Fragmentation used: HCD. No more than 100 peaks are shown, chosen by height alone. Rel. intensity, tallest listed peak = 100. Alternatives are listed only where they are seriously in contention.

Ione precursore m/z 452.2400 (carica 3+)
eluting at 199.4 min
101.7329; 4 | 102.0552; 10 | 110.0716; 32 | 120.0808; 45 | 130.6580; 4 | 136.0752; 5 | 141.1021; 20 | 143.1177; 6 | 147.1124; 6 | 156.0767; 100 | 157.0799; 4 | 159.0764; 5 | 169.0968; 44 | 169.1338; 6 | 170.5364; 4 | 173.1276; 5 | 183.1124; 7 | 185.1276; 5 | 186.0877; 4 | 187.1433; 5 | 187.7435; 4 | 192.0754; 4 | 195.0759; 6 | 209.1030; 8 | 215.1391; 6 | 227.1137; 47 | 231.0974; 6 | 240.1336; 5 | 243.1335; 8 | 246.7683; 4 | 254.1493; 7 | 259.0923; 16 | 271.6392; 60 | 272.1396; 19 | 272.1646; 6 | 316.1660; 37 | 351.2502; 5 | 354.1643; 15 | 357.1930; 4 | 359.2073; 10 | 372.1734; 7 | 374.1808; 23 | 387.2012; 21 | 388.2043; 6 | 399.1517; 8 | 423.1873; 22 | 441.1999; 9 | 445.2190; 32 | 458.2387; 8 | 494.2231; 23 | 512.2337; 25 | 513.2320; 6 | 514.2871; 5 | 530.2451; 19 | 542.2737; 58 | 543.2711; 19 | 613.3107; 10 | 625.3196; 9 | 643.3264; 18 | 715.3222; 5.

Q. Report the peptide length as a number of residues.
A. 13 residues in total.

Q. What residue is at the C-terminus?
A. The residue is histidine (H).

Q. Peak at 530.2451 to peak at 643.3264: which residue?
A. The gap comes to 113.0813. The residue that fits is leucine or isoleucine (L/I), residue mass 113.0841.

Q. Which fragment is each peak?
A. 156.0767 y1, 227.1137 y2, 374.1808 y3, 445.2190 y4, 542.2737 y5, 271.6392 y5 2+, 613.3107 y6, 259.0923 b2, 372.1734 b3, 530.2451 b5, 643.3264 b6, 209.1030 y2-H2O, 354.1643 b3-H2O, 441.1999 b4-H2O, 512.2337 b5-H2O, 625.3196 b6-H2O, 102.0552 a1, 231.0974 a2, 141.1021 internal AP-CO, 159.0764 internal SA, 169.0968 internal AP, 185.1276 internal AL, 215.1391 internal EL-CO, 240.1336 internal APA, 243.1335 internal EL, 316.1660 internal PAF, 387.2012 internal APAF, 110.0716 immonium H, 120.0808 immonium F, 157.0799 y1 iso1, 272.1396 y5 2+ iso1, 388.2043 internal APAF iso1, 513.2320 b5-H2O iso1

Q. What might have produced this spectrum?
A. EELSALVAPAFAH
Chance of being right: 99%
Could also be: none in contention

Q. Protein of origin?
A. Multifunctional protein CAD (CAD, P27708), residues 572 to 584.

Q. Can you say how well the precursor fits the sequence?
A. The m/z should be 452.2382 in theory, so the error is +3.9 ppm.

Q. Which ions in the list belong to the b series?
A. b2, b3, b5 and b6.

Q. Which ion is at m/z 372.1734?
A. The ion b3 gives the peak at m/z 372.1734; it corresponds to the first 3 residues (EEL), charge 1+.